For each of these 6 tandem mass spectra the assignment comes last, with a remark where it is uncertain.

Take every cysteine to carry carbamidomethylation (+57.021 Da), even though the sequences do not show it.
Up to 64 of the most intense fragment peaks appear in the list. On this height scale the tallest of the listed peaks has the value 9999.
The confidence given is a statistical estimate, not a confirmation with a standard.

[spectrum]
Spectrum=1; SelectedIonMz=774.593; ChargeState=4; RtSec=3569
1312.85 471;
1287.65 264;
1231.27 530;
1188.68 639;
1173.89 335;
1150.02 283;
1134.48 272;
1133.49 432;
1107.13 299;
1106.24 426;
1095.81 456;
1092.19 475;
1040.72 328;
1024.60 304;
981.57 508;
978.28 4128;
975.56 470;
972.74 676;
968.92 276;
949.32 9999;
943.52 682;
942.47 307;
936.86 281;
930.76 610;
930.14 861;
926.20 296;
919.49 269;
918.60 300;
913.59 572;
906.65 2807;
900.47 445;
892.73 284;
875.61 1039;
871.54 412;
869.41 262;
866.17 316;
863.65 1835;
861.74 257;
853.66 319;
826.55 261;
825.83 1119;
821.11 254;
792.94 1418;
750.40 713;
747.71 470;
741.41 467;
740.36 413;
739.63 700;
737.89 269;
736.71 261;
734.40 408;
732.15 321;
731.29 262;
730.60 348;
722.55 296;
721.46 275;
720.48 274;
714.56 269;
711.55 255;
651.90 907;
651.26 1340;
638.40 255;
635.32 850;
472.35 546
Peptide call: YSGAELVWCQEEHKNMGYYDYISPR
Confidence in the match: confident, 99%
Next best: n/a
Molecular formula: C138H195N35O43S2
Matched intensity: 60%
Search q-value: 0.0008
Precursor neutral mass: 3094.343 Da
Marked peaks:
- y4, 472.35
- y5, 635.32
- b7, 720.48
- y6, 750.40
- y18+++, 792.94
- y19+++, 825.83
- y20+++, 863.65
- b21+++, 875.61
- b8 or y21+++, 906.65
- y7, 913.59
- y22+++, 930.14
- y23+++, 949.32
- y24+++, 978.28
- b18++, 1092.19
- y9, 1133.49
- y9 iso1, 1134.48
- y18++, 1188.68

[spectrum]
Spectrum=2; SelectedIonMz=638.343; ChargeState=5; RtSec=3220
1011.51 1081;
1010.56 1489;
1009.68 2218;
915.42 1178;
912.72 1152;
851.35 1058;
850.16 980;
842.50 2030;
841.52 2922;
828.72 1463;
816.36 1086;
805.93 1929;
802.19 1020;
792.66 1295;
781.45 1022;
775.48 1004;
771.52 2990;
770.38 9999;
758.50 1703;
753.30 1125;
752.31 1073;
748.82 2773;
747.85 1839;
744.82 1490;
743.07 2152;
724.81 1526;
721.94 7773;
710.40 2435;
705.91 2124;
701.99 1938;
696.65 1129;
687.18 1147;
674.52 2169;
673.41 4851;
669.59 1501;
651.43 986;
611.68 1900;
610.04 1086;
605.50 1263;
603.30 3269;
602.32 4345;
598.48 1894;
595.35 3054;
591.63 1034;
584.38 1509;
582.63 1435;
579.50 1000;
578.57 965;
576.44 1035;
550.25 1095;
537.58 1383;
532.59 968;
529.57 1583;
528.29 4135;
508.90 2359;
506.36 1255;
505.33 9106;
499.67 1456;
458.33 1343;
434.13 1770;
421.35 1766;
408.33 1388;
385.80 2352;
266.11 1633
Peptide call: EAASGVTVTVTGPPAAPAPAPAPPAPAAPAPGTLSK
Confidence in the match: fairly confident, 90%
Next best: n/a
Molecular formula: C143H231N37O45
Matched intensity: 43%
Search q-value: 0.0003
Precursor neutral mass: 3186.679 Da
Marked peaks:
- y8++, 385.80
- y5, 505.33
- y5 iso1, 506.36
- y6-H2O, 584.38
- y6, 602.32
- y7, 673.41
- y7 iso1, 674.52
- y16++, 721.94
- y8, 770.38
- y8 iso1, 771.52
- y18++, 805.93
- b9, 816.36
- y9, 841.52
- y9 iso1, 842.50
- b10, 915.42
- y11 or y23++, 1009.68

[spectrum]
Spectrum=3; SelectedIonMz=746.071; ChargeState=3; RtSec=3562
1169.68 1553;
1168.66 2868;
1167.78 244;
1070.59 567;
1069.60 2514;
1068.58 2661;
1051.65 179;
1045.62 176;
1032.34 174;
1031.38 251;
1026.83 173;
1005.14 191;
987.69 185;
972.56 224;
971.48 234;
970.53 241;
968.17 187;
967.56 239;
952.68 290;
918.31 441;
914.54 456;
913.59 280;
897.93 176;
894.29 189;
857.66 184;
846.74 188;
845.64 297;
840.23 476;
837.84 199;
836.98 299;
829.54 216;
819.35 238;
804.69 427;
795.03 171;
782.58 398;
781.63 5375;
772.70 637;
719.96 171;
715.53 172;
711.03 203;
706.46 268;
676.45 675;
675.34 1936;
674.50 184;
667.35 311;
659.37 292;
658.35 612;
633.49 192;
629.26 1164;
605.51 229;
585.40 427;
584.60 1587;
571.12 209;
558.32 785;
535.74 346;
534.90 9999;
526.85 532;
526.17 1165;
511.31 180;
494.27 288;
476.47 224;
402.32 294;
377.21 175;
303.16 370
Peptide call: VGINYQPPTVVPGGDLARVQR
Confidence in the match: fairly confident, 90%
Next best: n/a
Molecular formula: C99H162N30O29
Matched intensity: 68%
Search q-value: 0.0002
Precursor neutral mass: 2235.191 Da
Marked peaks:
- y2, 303.16
- y3, 402.32
- y10++, 534.90
- y4, 558.32
- y11++, 584.60
- y5, 629.26
- b6-NH3, 658.35
- b6-NH3 iso1, 659.37
- b6, 675.34
- b6 iso1, 676.45
- y15++, 781.63
- y16++, 845.64
- y8, 914.54
- b19++, 967.56
- b9, 970.53
- y10, 1068.58
- y11, 1167.78
- b11, 1168.66
- b11 iso1, 1169.68

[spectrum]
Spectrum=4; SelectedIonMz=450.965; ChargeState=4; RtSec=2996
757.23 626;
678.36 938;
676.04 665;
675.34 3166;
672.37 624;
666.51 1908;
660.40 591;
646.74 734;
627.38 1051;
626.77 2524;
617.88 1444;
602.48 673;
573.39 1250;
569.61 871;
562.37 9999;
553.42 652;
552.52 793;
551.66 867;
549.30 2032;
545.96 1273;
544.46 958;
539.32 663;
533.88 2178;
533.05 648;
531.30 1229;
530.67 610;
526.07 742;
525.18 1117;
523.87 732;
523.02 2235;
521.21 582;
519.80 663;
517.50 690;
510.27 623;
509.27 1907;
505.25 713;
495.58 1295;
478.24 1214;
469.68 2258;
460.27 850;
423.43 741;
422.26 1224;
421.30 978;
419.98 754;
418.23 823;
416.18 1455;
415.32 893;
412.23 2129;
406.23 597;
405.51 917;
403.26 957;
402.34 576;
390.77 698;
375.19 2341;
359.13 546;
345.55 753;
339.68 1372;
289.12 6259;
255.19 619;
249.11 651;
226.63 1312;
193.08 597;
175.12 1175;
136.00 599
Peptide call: FSWGAEGQKPGFGYGGR
Confidence in the match: confident, 99%
Next best: n/a
Molecular formula: C83H113N23O23
Matched intensity: 52%
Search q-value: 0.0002
Precursor neutral mass: 1799.831 Da
Marked peaks:
- immonium Y, 136.00
- y1, 175.12
- y4++, 226.63
- y5++, 255.19
- y3, 289.12
- b3-H2O, 403.26
- b3, 421.30
- y9++, 469.68
- b4, 478.24
- y5, 509.27
- y5 iso1, 510.27
- b5-H2O, 531.30
- y10++, 533.88
- b5, 549.30
- y11++, 562.37
- b11++, 573.39
- y12++, 626.77
- b12++, 646.74
- b13-H2O++, 666.51
- b13++, 675.34
- b6, 678.36

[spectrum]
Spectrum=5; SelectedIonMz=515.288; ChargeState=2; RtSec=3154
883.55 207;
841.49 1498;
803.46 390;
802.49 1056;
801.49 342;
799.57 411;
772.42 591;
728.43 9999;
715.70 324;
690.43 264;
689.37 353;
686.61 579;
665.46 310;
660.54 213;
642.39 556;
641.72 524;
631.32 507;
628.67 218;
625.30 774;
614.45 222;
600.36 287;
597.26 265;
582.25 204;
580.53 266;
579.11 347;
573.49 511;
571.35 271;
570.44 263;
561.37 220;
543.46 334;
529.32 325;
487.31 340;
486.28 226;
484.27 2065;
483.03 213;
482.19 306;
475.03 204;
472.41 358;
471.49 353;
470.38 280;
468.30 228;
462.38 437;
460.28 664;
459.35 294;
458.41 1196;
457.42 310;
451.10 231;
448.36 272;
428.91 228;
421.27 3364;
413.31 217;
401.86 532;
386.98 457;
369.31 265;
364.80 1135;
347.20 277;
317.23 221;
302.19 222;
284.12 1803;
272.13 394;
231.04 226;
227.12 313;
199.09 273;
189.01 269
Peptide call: TSLPWQGLK
Confidence in the match: leaning, 75%
Next best: n/a
Precursor neutral mass: 1028.561 Da
Marked peaks:
- b2, 189.01
- b3-H2O, 284.12
- b3, 302.19
- y3, 317.23
- y6++, 364.80
- y7++, 421.27
- y5, 631.32
- y6, 728.43
- y7, 841.49
- b8, 883.55

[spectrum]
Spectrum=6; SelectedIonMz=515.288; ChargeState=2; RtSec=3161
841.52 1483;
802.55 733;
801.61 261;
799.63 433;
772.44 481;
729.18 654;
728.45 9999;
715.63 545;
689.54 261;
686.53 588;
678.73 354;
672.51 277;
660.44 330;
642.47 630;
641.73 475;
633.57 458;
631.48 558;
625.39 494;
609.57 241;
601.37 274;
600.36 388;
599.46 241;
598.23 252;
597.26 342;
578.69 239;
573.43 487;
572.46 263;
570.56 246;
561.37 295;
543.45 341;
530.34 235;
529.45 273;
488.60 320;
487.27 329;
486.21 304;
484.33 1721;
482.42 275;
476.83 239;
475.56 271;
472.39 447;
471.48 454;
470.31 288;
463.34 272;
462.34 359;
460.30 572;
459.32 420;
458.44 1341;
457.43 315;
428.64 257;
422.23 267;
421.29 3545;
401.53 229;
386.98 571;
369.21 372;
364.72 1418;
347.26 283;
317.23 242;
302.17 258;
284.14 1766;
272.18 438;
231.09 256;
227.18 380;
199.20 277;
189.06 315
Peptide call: TSLPWQGLK
Confidence in the match: tentative, 55%
Next best: n/a
Precursor neutral mass: 1028.561 Da
Marked peaks:
- b2, 189.06
- b3-H2O, 284.14
- b3, 302.17
- y3, 317.23
- y6++, 364.72
- y7++, 421.29
- y5, 631.48
- y6, 728.45
- y7, 841.52

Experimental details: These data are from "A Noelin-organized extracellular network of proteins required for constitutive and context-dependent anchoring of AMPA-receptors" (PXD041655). Organisms in this study: Mus musculus and Rattus norvegicus. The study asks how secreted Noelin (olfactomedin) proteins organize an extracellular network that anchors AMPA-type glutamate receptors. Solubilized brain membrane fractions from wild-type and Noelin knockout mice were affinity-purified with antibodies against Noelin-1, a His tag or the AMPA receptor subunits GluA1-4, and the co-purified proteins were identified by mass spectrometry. Digestion of the proteins employed trypsin. Fragmentation: CID. The fragment scans are low resolution (about ±0.5 m/z).